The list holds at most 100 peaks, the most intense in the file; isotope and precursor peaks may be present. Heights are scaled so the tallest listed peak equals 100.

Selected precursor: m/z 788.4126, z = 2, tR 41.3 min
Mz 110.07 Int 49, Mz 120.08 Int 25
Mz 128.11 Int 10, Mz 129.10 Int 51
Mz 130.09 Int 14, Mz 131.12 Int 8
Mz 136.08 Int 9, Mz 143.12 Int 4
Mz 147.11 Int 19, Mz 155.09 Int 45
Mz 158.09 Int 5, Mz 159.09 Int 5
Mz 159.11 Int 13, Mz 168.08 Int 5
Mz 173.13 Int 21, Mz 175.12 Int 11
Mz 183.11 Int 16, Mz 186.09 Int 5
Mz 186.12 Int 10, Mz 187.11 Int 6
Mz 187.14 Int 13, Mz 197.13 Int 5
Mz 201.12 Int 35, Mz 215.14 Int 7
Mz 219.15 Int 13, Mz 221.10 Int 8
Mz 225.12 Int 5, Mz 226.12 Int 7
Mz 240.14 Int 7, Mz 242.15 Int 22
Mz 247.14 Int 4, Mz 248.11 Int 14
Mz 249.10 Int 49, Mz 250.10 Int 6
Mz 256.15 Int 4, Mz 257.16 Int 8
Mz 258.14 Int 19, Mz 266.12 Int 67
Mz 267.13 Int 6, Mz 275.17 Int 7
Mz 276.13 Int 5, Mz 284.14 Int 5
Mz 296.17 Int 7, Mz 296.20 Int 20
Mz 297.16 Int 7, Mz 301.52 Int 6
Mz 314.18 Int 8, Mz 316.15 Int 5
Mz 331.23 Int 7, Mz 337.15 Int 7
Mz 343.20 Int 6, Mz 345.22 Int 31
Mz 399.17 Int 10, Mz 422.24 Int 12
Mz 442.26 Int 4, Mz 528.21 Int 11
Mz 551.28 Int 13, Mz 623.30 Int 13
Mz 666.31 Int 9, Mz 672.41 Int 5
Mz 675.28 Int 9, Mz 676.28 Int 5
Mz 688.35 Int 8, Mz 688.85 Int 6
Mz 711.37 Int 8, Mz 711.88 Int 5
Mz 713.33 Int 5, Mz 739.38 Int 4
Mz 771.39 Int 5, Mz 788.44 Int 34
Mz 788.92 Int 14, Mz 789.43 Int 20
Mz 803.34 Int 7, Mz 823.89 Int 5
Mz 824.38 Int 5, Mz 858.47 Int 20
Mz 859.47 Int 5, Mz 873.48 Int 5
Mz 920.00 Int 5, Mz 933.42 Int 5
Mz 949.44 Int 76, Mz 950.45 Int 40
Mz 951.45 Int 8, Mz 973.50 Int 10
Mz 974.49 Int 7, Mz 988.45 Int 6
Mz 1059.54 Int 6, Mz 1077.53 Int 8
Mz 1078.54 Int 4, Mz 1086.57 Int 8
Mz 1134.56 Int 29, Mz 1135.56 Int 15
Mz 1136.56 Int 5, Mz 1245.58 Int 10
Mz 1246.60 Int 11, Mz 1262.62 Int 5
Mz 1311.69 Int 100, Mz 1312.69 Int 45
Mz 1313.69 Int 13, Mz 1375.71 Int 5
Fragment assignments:
147.11: y(1)
275.17: y(2)
422.24: y(3)
551.28: y(4)
666.31: y(5)
949.44: y(7)
1077.53: y(8)
1134.56: y(9)
1262.62: y(10)
1375.71: y(11)
688.35: y(11)^2
201.12: b(2)
442.26: b(4)
129.10: y(1)-H2O
130.09: y(1)-NH3
257.16: y(2)-H2O
258.14: y(2)-NH3
1059.54: y(8)-H2O
1245.58: y(10)-NH3
623.30: y(10)-NH3^2
183.11: b(2)-H2O
173.13: a(2)
314.18: QGK internal
343.20: TIQ internal
399.17: PWD internal
528.21: PWDE internal
675.28: PWDEF internal
120.08: imm(F)
159.09: imm(W)
676.28: PWDEF internal 13C
688.85: y(11)^2 13C
950.45: y(7) 13C
951.45: y(7) 13C2
1135.56: y(9) 13C
1136.56: y(9) 13C2
Assignment: VTIQGKPWDEFQK
Assignment confidence: very strong
Modified residues: none | Precursor neutral mass: 1574.811 Da

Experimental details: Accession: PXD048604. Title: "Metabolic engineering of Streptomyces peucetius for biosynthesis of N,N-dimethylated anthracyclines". This sample is of Streptomyces peucetius subsp. caesius origin. Proteolytic enzyme: trypsin. MS instrument: Q Exactive HF | fragmentation: HCD.